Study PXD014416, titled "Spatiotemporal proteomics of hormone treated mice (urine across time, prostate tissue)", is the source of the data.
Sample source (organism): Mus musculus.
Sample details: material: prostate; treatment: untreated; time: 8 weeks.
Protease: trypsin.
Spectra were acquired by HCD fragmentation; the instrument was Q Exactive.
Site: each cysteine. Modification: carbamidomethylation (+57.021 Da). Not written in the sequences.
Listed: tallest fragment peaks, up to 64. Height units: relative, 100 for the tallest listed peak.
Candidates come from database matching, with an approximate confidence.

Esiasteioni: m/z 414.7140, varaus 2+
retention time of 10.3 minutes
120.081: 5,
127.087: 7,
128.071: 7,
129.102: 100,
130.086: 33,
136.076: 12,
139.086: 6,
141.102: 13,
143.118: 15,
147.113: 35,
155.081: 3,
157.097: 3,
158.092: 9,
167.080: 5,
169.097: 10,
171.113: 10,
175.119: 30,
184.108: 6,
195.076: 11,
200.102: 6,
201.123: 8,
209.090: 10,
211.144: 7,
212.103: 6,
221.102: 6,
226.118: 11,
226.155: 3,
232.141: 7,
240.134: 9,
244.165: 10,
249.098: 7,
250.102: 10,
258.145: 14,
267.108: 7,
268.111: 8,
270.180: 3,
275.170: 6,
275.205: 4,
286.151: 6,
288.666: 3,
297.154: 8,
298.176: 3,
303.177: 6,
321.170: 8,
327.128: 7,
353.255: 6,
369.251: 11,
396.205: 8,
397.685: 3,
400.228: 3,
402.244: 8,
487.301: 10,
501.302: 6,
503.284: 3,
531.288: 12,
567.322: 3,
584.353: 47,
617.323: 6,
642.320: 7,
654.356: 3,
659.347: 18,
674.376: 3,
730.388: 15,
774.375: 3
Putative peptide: NPNDLQK (fairly high, 90%)
Modifications: none; Formula: C34H57N11O13; Calculated monoisotopic mass: 827.4137 Da; Neutral mass: 827.413 Da; Residues whose order the peaks leave open: N1-P2, D4-L5
Explained peaks:
y1	147.113
y2	275.170
y4	503.284
y5	617.323
b2	212.103
y1-H2O	129.102
y1-NH3	130.086
y2-NH3	258.145
b2-NH3	195.076
a2	184.108